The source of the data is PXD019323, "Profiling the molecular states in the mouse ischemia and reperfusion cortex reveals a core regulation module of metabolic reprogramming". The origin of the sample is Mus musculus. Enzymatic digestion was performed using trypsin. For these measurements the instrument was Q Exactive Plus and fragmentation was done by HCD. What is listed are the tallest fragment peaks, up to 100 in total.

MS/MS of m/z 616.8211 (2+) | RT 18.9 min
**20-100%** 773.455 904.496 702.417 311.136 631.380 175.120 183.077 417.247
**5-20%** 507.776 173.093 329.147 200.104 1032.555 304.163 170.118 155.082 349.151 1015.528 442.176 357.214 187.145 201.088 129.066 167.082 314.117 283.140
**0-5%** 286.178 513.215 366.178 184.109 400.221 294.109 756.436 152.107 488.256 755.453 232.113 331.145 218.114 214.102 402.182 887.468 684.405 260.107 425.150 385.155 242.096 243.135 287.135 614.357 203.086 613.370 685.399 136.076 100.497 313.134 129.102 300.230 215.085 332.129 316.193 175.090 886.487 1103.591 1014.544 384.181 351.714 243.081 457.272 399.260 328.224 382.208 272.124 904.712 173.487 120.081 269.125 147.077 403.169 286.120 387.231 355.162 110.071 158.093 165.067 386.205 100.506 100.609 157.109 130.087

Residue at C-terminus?
Arginine (R)

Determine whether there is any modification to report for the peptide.
Yes, it has hydroxyisobutyrylation on K7.

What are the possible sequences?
{"EAQMAAK(+86.04)LER": "probable"}

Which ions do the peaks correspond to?
157.109: y1-H2O | 158.093: y1-NH3 | 173.093: a2 | 175.090: internal MA-CO | 175.120: y1 | 183.077: b2-H2O | 200.104: internal AQ | 201.088: b2 | 203.086: internal MA | 232.113: internal QM-CO | 243.135: internal LE | 260.107: internal QM | 286.178: internal AK(+86.04) | 287.135: y2-NH3 | 300.230: internal K(+86.04)L-CO | 304.163: y2 | 311.136: b3-H2O | 328.224: internal K(+86.04)L | 329.147: b3 | 331.145: internal AQM | 351.714: y5++ | 357.214: internal AAK(+86.04) | 387.231: y6++ | 399.260: internal AK(+86.04)L | 400.221: y3-NH3 | 402.182: internal AQMA | 417.247: y3 | 442.176: b4-H2O | 488.256: internal MAAK(+86.04) | 507.776: y8-H2O++ | 513.215: b5-H2O | 613.370: y4-H2O | 614.357: y4-NH3 | 631.380: y4 | 684.405: y5-H2O | 702.417: y5 | 773.455: y6 | 886.487: y7-H2O | 887.468: y7-NH3 | 904.496: y7 | 1014.544: y8-H2O | 1015.528: y8-NH3 | 1032.555: y8 | 1103.591: y9

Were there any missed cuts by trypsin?
None present.

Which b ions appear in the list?
b2 and b3.

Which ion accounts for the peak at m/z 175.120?
m/z 175.120 is labelled y1, which refers to the last residue (R), charge 1+.

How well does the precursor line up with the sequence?
The m/z should be 616.8188 in theory, so the error is +3.7 ppm.